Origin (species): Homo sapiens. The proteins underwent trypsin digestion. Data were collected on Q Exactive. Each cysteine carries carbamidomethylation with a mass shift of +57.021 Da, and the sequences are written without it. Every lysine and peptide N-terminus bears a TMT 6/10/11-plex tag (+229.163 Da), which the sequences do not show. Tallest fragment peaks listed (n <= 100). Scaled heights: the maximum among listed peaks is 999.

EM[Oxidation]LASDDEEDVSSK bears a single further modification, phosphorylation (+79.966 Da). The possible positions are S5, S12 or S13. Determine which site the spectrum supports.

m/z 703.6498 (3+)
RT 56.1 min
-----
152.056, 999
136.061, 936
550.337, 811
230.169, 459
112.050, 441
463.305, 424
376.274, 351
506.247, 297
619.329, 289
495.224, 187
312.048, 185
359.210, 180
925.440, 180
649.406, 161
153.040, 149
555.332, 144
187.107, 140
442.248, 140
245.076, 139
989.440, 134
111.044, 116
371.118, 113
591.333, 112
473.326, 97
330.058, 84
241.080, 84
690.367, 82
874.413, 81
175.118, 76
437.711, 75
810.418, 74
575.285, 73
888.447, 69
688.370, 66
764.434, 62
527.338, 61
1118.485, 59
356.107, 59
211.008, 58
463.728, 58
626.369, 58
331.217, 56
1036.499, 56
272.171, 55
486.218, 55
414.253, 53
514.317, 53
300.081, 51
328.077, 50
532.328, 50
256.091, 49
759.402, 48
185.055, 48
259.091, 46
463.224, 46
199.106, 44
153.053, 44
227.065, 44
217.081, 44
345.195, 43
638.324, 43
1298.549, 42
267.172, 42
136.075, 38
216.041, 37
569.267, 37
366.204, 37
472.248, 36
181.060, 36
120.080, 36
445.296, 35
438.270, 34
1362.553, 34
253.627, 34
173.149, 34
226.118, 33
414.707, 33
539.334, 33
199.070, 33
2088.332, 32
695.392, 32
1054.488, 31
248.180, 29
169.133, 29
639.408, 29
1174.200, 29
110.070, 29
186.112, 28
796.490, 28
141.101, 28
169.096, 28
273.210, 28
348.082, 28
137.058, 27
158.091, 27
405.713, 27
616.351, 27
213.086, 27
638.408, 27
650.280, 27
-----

Answer: S5 (EM[Oxidation]LAS[Phospho]DDEEDVSSK). On the basis of y3 at 550.337, y4 at 649.406 and y5 at 764.434, the site that fits is S5, not S12. Looking at y2 at 463.305, y3 at 550.337 and y4 at 649.406, the match is with S5, not with S13.

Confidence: confident, 99%
Fragment ions: {"y3": 550.337, "cleaved tag": 230.169, "y2": 463.305, "y1": 376.274, "b2": 506.247, "b3": 619.329, "b1": 359.210, "y4": 649.406, "b3-CH4SO": 555.332, "b2-CH4SO": 442.248, "b7-H3PO4": 989.440, "a3": 591.333, "b4": 690.367, "b6-H3PO4": 874.413, "y5": 764.434, "b8-H3PO4": 1118.485, "b4-CH4SO": 626.369, "a1": 331.217, "y3-H2O": 532.328, "y2-H2O": 445.296, "b10-H3PO4": 1362.553}